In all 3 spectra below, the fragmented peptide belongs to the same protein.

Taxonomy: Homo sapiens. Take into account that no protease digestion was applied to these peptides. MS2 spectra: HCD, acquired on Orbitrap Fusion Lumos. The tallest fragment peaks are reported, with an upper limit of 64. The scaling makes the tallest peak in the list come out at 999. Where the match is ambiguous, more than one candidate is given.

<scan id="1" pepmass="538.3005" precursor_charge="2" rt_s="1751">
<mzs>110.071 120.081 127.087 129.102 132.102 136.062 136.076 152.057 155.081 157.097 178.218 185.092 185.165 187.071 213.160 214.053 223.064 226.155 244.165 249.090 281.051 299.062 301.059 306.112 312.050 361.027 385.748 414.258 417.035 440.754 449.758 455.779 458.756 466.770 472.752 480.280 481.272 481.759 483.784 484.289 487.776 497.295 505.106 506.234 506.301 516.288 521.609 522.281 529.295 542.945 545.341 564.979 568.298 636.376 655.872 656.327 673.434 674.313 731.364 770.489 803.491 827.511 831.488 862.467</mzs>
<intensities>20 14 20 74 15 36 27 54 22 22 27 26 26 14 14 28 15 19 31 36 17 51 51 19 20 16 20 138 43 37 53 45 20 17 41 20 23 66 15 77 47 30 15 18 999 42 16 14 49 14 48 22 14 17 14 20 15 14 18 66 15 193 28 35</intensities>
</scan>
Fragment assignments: 132.10 [y1], 545.34 [y5], 673.43 [y6], 770.49 [y7], 385.75 [y7^2+], 827.51 [y8], 414.26 [y8^2+], 487.78 [y9^2+], 249.09 [b2], 306.11 [b3], 472.75 [b9^2+], 213.16 [y2-18], 455.78 [y9-64^2+], 185.09 [b2-64], 506.30 [p-64^2+], 529.30 [p-18^2+]
Best candidate: TM[Oxidation]GPKGRTVI
Certainty: near certain, 99%

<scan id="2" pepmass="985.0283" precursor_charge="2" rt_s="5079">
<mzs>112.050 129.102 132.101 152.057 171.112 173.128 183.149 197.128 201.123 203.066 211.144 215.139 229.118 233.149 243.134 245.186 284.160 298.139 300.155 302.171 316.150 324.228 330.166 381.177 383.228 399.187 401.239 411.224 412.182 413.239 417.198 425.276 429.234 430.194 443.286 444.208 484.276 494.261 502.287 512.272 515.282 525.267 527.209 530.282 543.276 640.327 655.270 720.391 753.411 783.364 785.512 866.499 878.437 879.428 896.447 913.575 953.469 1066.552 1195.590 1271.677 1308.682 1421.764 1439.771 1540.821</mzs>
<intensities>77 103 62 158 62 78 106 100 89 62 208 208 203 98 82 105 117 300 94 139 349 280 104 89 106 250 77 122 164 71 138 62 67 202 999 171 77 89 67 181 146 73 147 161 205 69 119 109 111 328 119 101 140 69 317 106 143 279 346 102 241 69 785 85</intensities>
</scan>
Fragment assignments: 132.10 [y1], 245.19 [y2], 785.51 [y7], 913.58 [y8], 1271.68 [y11], 1439.77 [y13], 720.39 [y13^2+], 1540.82 [y14], 229.12 [b2], 316.15 [b3], 429.23 [b4], 530.28 [b5], 1421.76 [y13-18], 298.14 [b3-18], 411.22 [b4-18], 512.27 [b5-18], 201.12 [a2], 401.24 [a4], 502.29 [a5], 284.16 [SLT-18 internal], 300.16 [GIE internal], 302.17 [SLT internal], 383.23 [LTPA internal], 412.18 [PANE internal], 413.24 [IGIE internal], 417.20 [DSLT internal], 527.21 [PANED internal], 655.27 [PANEDQ internal]
Best candidate: LDSLTPANEDQKIGIEII
Certainty: near certain, 99%

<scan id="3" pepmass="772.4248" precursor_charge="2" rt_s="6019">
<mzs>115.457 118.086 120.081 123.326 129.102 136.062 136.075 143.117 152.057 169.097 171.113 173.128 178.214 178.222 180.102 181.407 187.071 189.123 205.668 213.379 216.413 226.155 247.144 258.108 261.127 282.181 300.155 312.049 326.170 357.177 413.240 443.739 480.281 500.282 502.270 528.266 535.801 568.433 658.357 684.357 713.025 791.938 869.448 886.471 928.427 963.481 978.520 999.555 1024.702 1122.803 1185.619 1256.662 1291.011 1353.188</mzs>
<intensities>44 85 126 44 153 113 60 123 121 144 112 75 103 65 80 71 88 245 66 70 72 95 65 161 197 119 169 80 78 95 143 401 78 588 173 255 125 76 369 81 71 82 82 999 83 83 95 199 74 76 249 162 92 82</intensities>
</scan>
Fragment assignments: 118.09 [y1], 189.12 [y2], 261.13 [b2], 502.27 [b4], 658.36 [b6], 886.47 [b8], 999.56 [b9], 1185.62 [b11], 1256.66 [b12], 171.11 [y2-18], 869.45 [b8-17], 258.11 [ADA internal], 300.16 [LAD internal], 357.18 [ADAV internal], 413.24 [DLLA internal]
Best candidate: LM[Oxidation]LQGVDLLADAVAV
Certainty: near certain, 99%

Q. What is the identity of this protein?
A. 60 kDa heat shock protein, mitochondrial (HSPD1, P10809).

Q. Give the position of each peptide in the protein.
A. LMLQGVDLLADAVAV (39-53), TMGPKGRTVI (54-63), LDSLTPANEDQKIGIEII (451-468).

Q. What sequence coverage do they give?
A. 8%, that is 43 of 573 residues.